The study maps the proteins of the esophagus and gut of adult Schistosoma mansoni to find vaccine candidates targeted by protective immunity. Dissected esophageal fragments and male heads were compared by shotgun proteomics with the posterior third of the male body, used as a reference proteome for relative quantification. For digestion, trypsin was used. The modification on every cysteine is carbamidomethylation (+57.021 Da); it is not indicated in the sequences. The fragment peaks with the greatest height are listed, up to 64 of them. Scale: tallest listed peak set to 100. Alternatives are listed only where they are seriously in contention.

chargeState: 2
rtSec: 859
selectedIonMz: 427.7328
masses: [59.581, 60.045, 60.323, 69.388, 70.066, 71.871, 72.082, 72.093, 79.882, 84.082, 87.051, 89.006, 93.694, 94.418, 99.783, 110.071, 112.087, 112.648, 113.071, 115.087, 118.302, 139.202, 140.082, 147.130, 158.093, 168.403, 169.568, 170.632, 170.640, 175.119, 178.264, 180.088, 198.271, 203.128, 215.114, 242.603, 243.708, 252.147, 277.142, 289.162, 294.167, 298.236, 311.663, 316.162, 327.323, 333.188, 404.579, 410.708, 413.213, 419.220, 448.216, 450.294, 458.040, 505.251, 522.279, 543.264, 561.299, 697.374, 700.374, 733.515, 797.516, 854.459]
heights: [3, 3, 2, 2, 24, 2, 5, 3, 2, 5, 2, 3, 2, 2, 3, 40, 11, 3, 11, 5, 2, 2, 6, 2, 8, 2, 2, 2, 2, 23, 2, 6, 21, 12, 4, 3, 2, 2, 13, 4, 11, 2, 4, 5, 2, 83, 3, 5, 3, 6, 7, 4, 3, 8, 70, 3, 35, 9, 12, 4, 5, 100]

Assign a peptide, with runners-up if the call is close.
#1 HRLDTGR - 0.99

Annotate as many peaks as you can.
y1 (175.119), y3 (333.188), y4 (448.216), y5 (561.299), b2 (294.167), b4 (522.279), y1-NH3 (158.093), y2-NH3 (215.114), y3-NH3 (316.162), y6-NH3 (700.374), b2-NH3 (277.142), b4-NH3 (505.251), prec-NH3^2 (419.220), prec (854.459), immonium H (110.071), immonium R-NH3 (112.087)

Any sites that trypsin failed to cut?
1, located after R2.

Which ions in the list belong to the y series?
y1, y3, y4 and y5.

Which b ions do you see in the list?
b2 and b4.

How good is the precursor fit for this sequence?
We calculate m/z 427.7332, so the error is -0.9 ppm.